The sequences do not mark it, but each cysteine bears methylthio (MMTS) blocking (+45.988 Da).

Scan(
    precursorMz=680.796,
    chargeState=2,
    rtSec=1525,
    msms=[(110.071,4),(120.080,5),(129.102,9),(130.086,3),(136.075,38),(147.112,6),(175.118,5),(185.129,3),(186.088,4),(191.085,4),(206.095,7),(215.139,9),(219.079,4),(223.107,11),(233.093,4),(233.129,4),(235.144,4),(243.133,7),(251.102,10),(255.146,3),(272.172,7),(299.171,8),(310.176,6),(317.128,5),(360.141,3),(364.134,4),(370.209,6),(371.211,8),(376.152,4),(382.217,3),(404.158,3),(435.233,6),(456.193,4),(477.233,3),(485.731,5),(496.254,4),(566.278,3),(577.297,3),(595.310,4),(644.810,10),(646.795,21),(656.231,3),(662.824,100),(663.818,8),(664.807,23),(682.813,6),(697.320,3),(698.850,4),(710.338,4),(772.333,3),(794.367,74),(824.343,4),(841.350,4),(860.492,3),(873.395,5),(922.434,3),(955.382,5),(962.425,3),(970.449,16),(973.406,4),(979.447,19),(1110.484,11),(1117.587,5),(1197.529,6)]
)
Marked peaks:
y1 +R	175.118
y2 +P	272.172
y3 +Y	435.233
y4 +M	566.278
y5 +M	697.320
y6 +P	794.367
y7 +Q	922.434
y8 +G	979.447
y9 +M	1110.484
y10 +S	1197.529
b2 +YS	251.102
y2-NH3	255.146
y8-NH3	962.425
b2-H2O	233.093
b3-H2O	364.134
a2	223.107
int MGQ	317.128
int PMM	360.141
int SMGQ	404.158
imm. Y	136.075
Plausible peptides:
1. YSMGQPMMYPR 99%
Intensity explained: 38% | Bond coverage: 10 of 10 | Measured neutral mass: 1359.577 Da | Order not shown by the fragments: none

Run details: Proteolytic enzyme: trypsin. Measured on Orbitrap Exploris 480 (HCD).